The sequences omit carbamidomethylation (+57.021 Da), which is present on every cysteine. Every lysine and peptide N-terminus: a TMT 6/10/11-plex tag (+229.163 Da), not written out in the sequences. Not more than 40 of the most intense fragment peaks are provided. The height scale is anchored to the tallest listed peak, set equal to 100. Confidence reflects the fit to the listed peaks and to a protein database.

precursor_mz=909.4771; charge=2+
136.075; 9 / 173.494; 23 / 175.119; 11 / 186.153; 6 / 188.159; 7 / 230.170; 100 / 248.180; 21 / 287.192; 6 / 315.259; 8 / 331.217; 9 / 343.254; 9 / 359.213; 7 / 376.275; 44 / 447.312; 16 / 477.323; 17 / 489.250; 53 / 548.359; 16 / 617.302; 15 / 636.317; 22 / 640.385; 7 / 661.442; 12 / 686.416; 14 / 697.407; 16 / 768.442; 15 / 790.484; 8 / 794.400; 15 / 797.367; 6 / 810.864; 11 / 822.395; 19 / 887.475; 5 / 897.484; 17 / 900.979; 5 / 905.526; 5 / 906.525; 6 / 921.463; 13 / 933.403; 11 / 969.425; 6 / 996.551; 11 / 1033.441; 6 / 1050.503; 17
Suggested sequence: GSDFWVEAGYTK
Match confidence: near certain, 99%
Molecular formula: C79[13C]8H126N16[15N]2O24
Share of listed intensity explained: 61%
Backbone bonds with an ion: 10 of 11
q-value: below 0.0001
Fragment assignments:
ion	m/z
imm(Y)	136.075
whole tag	230.170
b1	287.192
y1	376.275
y2	477.323
b3	489.250
b4	636.317
y3	640.385
y4	697.407
y5	768.442
a5	794.400
b5	822.395
y6	897.484
b6	921.463
y7	996.551
b7	1050.503

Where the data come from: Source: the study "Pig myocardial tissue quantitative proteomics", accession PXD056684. Biological source: Sus scrofa domesticus. Conditions of this sample: strain: Large White; material: myocardial tissue. Digest: trypsin. Mass spectrometer: Orbitrap Fusion. Fragmentation method: HCD.